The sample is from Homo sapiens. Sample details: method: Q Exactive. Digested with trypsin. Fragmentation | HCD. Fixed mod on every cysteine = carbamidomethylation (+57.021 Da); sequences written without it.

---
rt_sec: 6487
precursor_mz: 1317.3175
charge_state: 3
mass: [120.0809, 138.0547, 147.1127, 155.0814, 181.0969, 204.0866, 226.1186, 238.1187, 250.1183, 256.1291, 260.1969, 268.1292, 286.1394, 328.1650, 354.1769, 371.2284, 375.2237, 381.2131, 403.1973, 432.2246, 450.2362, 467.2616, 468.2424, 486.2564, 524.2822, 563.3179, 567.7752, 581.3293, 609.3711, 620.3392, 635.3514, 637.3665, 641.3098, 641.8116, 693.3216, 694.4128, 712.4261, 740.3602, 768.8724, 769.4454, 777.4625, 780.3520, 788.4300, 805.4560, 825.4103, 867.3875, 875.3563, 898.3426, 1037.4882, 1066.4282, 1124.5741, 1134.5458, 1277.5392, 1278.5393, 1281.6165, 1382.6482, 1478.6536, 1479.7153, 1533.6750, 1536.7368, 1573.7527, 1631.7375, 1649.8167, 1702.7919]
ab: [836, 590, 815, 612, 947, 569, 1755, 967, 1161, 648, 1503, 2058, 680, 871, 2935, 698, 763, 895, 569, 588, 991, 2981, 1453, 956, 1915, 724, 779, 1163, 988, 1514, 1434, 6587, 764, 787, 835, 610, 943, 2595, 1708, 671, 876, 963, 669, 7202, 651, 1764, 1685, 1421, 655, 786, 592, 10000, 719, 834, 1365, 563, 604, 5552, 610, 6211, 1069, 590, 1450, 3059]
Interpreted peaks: imm(F) (120.0809); y1 (147.1127); internal GP (155.0814); internal PQ (226.1186); internal APS-H2O (238.1187); internal APS (256.1291); y2 (260.1969); internal PST-H2O (268.1292); internal PST (286.1394); internal PQQ (354.1769); internal SLLG (371.2284); y3 (375.2237); internal GPTF (403.1973); internal LPQQ (467.2616); internal PSTLS (486.2564); b5 (524.2822); y11++ (567.7752); a6 (609.3711); b6-NH3 (620.3392); internal PQQLPA (635.3514); b6 (637.3665); y12++ (641.3098); y12++ 13C (641.8116); y6 (693.3216); y14++ (740.3602); y15++ (768.8724); a8 (777.4625); y7 (780.3520); b8-NH3 (788.4300); b8 (805.4560); y16++ (825.4103); y8 (867.3875); y10 (1037.4882); y22++ (1124.5741); y11 (1134.5458); y12 (1281.6165); y13 (1382.6482); y14 (1479.7153); y15 (1536.7368); y16 (1649.8167); b17 (1702.7919)
Call: GLPQQLPAPPDEDDSAAPSTLSLLGPTFPGLSSCSADLK
Assignment confidence: fairly confident
Molecular formula: C172H273N43O61S
Theoretical neutral mass: 3948.9303 Da
Intensity explained: 80%
Bonds covered: 17 of 38
Organism: Homo sapiens
Residues whose order the peaks leave open: G1-Q5, P7-A8, P9-A17, P18-L23, G30-L31, C34-A36